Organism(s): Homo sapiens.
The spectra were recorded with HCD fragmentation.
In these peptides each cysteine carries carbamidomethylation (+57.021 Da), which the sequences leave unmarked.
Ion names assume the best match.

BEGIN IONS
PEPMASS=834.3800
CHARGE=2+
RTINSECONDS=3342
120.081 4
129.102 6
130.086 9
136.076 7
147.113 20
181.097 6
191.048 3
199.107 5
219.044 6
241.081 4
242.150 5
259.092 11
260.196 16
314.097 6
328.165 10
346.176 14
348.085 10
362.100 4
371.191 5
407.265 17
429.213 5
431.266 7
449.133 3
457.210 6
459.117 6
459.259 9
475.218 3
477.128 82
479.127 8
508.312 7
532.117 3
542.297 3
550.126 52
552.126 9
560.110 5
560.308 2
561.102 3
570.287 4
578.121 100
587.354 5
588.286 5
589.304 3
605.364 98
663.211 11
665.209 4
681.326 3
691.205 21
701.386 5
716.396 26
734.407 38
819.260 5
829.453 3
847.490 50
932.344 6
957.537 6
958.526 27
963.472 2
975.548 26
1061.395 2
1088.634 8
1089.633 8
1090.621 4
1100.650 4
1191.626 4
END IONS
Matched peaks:
120.081  F immonium
129.102  y1-H2O+
130.086  y1-NH3+
147.113  y1+
181.097  internal-PT-H2O
199.107  internal-PT
241.081  internal-EE-H2O
242.150  internal-IQ
259.092  internal-EE
260.196  y2+
328.165  internal-PTF-H2O
346.176  internal-PTF
371.191  internal-QLE
407.265  y3+
459.259  internal-PTFI
475.218  internal-EPTF
508.312  y4+
587.354  y5-H2O+
605.364  y5+
716.396  y6-H2O+
734.407  y6+
847.490  y7+
957.537  y8-H2O+
958.526  y8-NH3+
975.548  y8+
1088.634  y9+
1089.633  y9+ iso1
Ranking:
  CEECIQLEPTFIK as its M+1 isotope: 0.90
Bonds covered: 9 of 12 | Organism: Homo sapiens | Measured neutral mass: 1666.745 Da (M+1 peak) | Stretches of unproven order: C1-C4